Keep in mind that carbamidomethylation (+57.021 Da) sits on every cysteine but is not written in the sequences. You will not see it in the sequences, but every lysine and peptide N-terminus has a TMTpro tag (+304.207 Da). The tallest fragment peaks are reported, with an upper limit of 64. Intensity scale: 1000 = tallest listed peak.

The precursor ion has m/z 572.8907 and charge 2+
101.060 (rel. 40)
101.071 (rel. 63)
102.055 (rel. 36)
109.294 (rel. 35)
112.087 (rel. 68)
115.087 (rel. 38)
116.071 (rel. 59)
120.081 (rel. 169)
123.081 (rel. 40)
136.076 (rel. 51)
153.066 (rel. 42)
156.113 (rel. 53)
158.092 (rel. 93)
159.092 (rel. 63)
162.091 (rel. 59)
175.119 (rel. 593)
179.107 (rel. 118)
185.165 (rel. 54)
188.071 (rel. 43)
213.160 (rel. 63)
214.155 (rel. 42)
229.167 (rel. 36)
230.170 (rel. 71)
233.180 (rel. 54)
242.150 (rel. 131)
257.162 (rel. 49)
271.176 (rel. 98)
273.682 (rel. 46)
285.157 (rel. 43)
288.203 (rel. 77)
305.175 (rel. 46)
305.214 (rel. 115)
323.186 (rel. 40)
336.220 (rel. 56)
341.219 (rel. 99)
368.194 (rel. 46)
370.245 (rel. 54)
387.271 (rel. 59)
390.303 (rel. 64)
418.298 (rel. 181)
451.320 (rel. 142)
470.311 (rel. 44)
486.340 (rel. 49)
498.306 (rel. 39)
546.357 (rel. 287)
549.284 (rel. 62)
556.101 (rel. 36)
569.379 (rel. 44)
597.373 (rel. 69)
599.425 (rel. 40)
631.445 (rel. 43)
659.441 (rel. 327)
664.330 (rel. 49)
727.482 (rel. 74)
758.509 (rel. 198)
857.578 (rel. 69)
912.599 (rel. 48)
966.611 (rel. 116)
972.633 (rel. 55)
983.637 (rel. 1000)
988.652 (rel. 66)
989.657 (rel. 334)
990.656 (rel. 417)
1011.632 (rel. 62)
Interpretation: LQLVVLR
Certainty: 0.99
Monoisotopic mass: 1143.7664 Da
Matched intensity: 39%
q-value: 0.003
Source protein: Tight junction protein 2 (TJP2, Q9UDY2)
Location: 377-383
Taxon: Homo sapiens
Precursor neutral mass: 1143.767 Da
Ion assignments: 175.119 [y1]; 659.441 [b3]; 546.357 [b2]; 758.509 [b4]; 418.298 [b1]; 305.214 [cleaved tag]; 341.219 [int QLV]; 271.176 [y2-NH3]; 158.092 [y1-NH3]; 288.203 [y2]; 727.482 [y6]; 857.578 [b5]; 112.087 [imm. R-NH3]; 390.303 [a1]; 101.071 [imm. Q]; 387.271 [y3]; 370.245 [y3-NH3]; 486.340 [y4]; 631.445 [a3]; 599.425 [y5]

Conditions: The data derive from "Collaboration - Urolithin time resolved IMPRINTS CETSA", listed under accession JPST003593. Taxonomy: Homo sapiens. Experimental condition: strain: HEK293; material: cells; fraction: 2. Protease for the digest: trypsin. Peptides were fragmented with HCD and the spectra were recorded on Q Exactive.